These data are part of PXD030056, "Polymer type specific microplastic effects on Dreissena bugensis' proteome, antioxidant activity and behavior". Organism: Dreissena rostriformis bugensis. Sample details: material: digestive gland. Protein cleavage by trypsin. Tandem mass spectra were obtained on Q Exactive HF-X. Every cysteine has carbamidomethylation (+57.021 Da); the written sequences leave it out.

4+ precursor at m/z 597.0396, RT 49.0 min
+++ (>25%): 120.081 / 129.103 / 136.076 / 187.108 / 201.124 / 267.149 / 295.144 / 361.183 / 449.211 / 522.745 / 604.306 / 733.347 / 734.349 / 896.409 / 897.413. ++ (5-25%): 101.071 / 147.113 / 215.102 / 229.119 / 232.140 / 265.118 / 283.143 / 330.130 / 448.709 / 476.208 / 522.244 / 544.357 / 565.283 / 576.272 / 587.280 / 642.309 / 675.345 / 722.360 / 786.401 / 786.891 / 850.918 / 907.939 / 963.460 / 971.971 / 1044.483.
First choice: DVDLQNEQQRQEENDQLRK (99%)
Mods: none
Bonds covered: 9 of 18
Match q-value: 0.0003
Marked peaks: {"101.071": "imm. Q", "129.103": "y1-H2O", "147.113": "y1", "187.108": "a2", "215.102": "b2", "330.130": "b3", "544.357": "y4", "722.360": "y11^2", "786.401": "y12^2", "850.918": "y13^2", "907.939": "y14^2", "963.460": "y15-NH3^2", "971.971": "y15^2"}